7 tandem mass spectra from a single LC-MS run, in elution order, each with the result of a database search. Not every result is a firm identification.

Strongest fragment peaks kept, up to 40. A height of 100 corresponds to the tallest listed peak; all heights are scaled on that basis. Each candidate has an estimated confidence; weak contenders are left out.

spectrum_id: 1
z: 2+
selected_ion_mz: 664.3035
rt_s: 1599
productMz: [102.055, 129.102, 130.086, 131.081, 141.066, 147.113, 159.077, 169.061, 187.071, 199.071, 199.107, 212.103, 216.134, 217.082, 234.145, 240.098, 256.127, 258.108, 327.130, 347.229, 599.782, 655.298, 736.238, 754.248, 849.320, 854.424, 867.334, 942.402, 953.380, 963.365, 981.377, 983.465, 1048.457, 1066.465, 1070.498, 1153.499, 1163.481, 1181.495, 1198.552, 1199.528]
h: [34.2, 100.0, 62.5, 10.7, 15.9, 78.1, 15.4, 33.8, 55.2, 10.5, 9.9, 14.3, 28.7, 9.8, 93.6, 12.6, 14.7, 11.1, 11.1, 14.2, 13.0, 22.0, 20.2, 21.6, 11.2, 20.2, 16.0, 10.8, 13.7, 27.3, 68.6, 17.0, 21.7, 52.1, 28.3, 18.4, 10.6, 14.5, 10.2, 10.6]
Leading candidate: EGASEEEINLSK with a sodium ion in place of a proton (+21.982 Da) (unlocalised) - 0.90
Annotation: 102.055 (a1), 129.102 (y1-H2O), 130.086 (y1-NH3), 147.113 (y1), 159.077 (a2), 169.061 (b2-H2O), 187.071 (b2), 199.071 (internal SE-H2O), 216.134 (y2-H2O), 217.082 (internal SE), 234.145 (y2), 240.098 (b3-H2O), 258.108 (b3), 327.130 (b4-H2O), 347.229 (y3), 599.782 (y11²⁺), 655.298 (precursor-H2O²⁺), 736.238 (b7-H2O), 754.248 (b7), 849.320 (b8-H2O), 854.424 (y7), 867.334 (b8), 953.380 (a9), 963.365 (b9-H2O), 981.377 (b9), 983.465 (y8), 1070.498 (y9), 1153.499 (a11), 1163.481 (b11-H2O), 1181.495 (b11), 1198.552 (y11)

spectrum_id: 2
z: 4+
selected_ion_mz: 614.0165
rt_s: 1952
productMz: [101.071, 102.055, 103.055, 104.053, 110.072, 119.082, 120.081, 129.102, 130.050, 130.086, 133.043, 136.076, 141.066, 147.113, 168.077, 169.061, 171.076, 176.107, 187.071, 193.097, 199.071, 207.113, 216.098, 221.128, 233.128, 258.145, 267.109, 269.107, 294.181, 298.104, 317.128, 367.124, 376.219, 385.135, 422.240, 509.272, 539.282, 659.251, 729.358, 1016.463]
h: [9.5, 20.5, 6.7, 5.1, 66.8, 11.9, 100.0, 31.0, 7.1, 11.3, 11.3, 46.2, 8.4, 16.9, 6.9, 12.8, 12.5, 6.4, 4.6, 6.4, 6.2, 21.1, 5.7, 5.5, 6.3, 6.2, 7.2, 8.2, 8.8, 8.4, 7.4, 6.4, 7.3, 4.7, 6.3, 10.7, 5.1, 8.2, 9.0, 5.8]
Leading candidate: (+57.02)-GTDKC(+57.02)AC(+57.02)SNHEPYFGYSGAFK - 0.30; alternatively another sequence or form - 0.70
Annotation: 102.055 (immonium E), 110.072 (immonium H), 120.081 (immonium F), 129.102 (y1-H2O), 130.086 (y1-NH3), 133.043 (immonium C(cam)), 136.076 (immonium Y), 147.113 (y1), 216.098 (b2), 267.109 (internal HE), 294.181 (y2), 422.240 (y4), 509.272 (y5), 659.251 (b11²⁺), 729.358 (y7)

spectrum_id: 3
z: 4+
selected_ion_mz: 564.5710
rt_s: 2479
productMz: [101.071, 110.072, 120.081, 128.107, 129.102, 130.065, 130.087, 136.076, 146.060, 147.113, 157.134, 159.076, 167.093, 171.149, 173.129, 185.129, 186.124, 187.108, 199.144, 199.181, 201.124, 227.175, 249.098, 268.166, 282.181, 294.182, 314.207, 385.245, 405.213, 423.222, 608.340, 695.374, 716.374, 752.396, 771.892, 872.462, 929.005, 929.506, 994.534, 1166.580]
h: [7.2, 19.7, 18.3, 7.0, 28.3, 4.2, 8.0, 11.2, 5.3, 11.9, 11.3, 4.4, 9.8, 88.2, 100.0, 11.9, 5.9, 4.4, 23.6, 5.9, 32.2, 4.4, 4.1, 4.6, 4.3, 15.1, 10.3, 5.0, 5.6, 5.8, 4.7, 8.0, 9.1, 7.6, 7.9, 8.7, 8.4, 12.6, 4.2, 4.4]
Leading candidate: VVSILAIQHKD(+57.02)WLSGKEFK - 0.50; alternatively VVSILAIQH(+57.02)KDWLSGKEFK - 0.15; alternatively VVSILAIQHK(+57.02)DWLSGKEFK - 0.05; alternatively another sequence or form - 0.30
Annotation for the first candidate: 101.071 (immonium Q), 110.072 (immonium H), 120.081 (immonium F), 129.102 (y1-H2O), 130.087 (y1-NH3), 147.113 (y1), 157.134 (internal LA-CO), 171.149 (a2), 173.129 (internal SI-CO), 185.129 (internal LA), 186.124 (internal GK), 187.108 (internal VS), 199.144 (b2), 199.181 (internal IL-CO), 201.124 (internal SI), 227.175 (internal IL), 268.166 (b3-H2O), 294.182 (y2), 314.207 (internal SIL), 385.245 (internal SILA), 405.213 (y3-H2O), 423.222 (y3), 608.340 (y5), 695.374 (y6), 716.374 (y11²⁺), 771.892 (y12-NH3²⁺), 872.462 (y14²⁺), 929.005 (y15²⁺), 929.506 (y15²⁺+i), 994.534 (y8), 1166.580 (y9)

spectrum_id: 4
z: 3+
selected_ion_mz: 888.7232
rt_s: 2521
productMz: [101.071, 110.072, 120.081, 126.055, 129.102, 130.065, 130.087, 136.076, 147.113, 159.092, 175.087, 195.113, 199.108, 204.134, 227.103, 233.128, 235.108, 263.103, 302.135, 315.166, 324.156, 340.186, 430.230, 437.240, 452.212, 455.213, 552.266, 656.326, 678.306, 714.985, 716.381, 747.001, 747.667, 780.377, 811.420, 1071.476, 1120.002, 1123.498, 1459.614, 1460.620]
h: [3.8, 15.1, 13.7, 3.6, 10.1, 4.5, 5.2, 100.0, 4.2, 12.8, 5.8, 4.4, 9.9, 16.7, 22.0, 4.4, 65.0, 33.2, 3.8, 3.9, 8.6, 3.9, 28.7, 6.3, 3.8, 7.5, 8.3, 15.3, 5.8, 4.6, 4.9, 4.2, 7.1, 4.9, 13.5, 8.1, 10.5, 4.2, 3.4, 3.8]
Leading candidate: DFYPPEIDVEWQSNEHPEPEGK plus a sodium ion in place of a proton (+21.982 Da), site not determined - 0.40; alternatively another sequence or form - 0.60
Annotation: 101.071 (immonium Q), 110.072 (immonium H), 120.081 (immonium F), 129.102 (y1-H2O), 130.087 (y1-NH3), 136.076 (immonium Y), 147.113 (y1), 159.092 (immonium W), 195.113 (internal PP), 199.108 (internal PE-CO), 204.134 (y2), 227.103 (internal PE), 235.108 (a2), 263.103 (b2), 315.166 (y3-H2O), 324.156 (internal PPE), 340.186 (internal PEI), 430.230 (y4), 437.240 (internal PPEI), 455.213 (internal PEID), 552.266 (internal PPEID), 656.326 (y6), 747.001 (y19³⁺), 1071.476 (y18²⁺), 1120.002 (y19²⁺), 1123.498 (y10)

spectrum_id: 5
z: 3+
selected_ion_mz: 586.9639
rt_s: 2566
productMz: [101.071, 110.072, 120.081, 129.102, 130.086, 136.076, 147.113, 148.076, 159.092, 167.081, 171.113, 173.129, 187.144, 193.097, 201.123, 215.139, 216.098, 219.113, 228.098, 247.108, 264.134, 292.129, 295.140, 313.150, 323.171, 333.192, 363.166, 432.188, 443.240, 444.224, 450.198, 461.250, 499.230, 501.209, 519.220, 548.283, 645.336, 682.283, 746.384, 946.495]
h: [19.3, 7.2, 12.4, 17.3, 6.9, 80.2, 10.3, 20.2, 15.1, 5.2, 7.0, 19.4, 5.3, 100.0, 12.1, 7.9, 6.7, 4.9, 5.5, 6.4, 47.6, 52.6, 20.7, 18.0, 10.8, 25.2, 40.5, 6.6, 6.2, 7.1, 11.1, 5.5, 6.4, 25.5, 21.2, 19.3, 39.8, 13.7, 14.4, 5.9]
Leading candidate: (+57.02)-YAASSYLSLTPSQWK - 0.75; alternatively another sequence or form - 0.25
Annotation: 101.071 (immonium Q), 129.102 (y1-H2O), 130.086 (y1-NH3), 136.076 (immonium Y), 147.113 (y1), 159.092 (immonium W), 173.129 (internal LS-CO), 187.144 (internal LT-CO), 193.097 (a1), 201.123 (internal LS), 215.139 (internal LT), 216.098 (internal SQ), 264.134 (a2), 292.129 (b2), 295.140 (internal PSQ-H2O), 313.150 (internal PSQ), 323.171 (y5²⁺), 333.192 (y2), 363.166 (b3), 432.188 (b4-H2O), 443.240 (y3-H2O), 444.224 (y3-NH3), 450.198 (b4), 461.250 (y3), 499.230 (internal PSQW), 519.220 (b5-H2O), 548.283 (y4), 645.336 (y5), 682.283 (b6-H2O), 746.384 (y6), 946.495 (y8)

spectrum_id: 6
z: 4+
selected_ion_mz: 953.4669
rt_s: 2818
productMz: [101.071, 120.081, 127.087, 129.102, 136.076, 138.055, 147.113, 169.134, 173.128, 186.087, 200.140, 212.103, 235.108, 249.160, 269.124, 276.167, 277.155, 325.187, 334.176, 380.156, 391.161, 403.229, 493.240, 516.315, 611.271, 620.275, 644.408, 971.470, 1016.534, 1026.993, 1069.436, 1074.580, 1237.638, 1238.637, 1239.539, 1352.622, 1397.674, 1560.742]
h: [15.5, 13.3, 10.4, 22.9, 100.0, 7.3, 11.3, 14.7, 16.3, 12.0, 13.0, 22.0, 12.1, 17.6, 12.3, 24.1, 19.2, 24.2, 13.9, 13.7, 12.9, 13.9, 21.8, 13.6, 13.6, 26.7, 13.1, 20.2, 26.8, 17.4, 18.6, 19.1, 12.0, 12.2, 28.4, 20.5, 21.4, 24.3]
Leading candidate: SLGPHSC(+57.02)SAN(+0.98)GLGLYLIQGPNLYC(+57.02)YSDVEKLNAAK - 0.65; alternatively another sequence or form - 0.35
Annotation: 101.071 (immonium Q), 129.102 (y1-H2O), 136.076 (immonium Y), 147.113 (y1), 173.128 (a2), 186.087 (internal QG), 200.140 (y2-H2O), 212.103 (internal PN), 249.160 (internal LY-CO), 269.124 (internal GPN), 277.155 (internal LY), 325.187 (internal PNL), 334.176 (internal GLY), 403.229 (y4), 516.315 (y5), 611.271 (b13-H2O²⁺), 620.275 (b13²⁺), 644.408 (y6), 971.470 (y17²⁺), 1026.993 (y18-NH3²⁺), 1069.436 (b11), 1074.580 (y10), 1237.638 (y11), 1238.637 (y11+i), 1239.539 (b13), 1352.622 (b14), 1397.674 (y12), 1560.742 (y13)

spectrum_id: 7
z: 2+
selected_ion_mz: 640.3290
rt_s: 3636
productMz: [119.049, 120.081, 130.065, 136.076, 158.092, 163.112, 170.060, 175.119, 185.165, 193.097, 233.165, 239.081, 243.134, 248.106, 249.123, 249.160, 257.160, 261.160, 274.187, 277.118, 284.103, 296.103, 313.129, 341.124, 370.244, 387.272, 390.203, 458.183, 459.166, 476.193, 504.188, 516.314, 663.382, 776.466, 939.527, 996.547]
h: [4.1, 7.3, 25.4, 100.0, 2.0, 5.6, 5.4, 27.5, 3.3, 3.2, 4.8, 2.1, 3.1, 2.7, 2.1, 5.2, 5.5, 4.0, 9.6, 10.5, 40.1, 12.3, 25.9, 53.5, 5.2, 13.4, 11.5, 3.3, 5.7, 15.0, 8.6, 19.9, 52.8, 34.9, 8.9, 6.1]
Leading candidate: WN(-17.03)GYLFELVR - 0.75; alternatively another sequence or form - 0.25
Annotation: 120.081 (immonium F), 136.076 (immonium Y), 158.092 (y1-NH3), 175.119 (y1), 233.165 (internal LF-CO), 243.134 (internal EL), 249.123 (internal FE-CO), 257.160 (y2-NH3), 261.160 (internal LF), 274.187 (y2), 277.118 (internal FE), 284.103 (b2), 313.129 (a3), 341.124 (b3), 370.244 (y3-NH3), 387.272 (y3), 390.203 (internal LFE), 476.193 (a4), 504.188 (b4), 516.314 (y4), 663.382 (y5), 776.466 (y6), 939.527 (y7), 996.547 (y8)

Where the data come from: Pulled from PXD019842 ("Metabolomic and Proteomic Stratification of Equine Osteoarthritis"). Derived from Equus caballus. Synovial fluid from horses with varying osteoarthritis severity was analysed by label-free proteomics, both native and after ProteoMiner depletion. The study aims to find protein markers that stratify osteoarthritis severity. Sample conditions: material: synovial fluid; extract: native (no depletion). Proteins were subjected to digestion with trypsin. Note that the instrument was Q Exactive.